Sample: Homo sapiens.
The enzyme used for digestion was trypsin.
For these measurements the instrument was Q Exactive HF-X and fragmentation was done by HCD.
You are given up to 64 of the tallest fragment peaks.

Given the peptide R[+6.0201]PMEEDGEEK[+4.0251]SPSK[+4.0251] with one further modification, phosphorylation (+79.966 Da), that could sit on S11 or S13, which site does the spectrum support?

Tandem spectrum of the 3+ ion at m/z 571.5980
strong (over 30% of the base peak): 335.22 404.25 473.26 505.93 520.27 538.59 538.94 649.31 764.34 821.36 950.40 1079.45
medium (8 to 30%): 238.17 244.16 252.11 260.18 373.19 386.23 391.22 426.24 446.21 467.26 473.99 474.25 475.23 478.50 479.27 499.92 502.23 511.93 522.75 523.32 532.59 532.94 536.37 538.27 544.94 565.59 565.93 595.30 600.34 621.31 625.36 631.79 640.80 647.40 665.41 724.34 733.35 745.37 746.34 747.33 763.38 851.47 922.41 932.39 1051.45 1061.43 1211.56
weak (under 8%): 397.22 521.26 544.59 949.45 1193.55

Modification site S11, peptide R[+6.0201]PMEEDGEEK[+4.0251]S[+79.9663]PSK[+4.0251]. Localization to S11 is in line with y2 at 238.17 and y3 at 335.22; localization to S13 is not.

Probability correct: 99%
Fragment annotation: 238.17 [y2], 335.22 [y3], 763.38 [y6], 949.45 [y8], 475.23 [y8^2], 260.18 [b2], 391.22 [b3], 520.27 [b4], 649.31 [b5], 764.34 [b6], 821.36 [b7], 950.40 [b8], 1079.45 [b9], 1211.56 [b10], 404.25 [y4-98], 536.37 [y5-98], 665.41 [y6-98], 745.37 [y6-18], 373.19 [y6-18^2], 851.47 [y8-98], 426.24 [y8-98^2], 932.39 [b8-18], 1061.43 [b9-18], 1193.55 [b10-18], 640.80 [b11-98^2], 621.31 [a5], 922.41 [a8], 1051.45 [a9], 538.94 [precursor-98^3], 565.59 [precursor-18^3], 565.93 [precursor-17^3]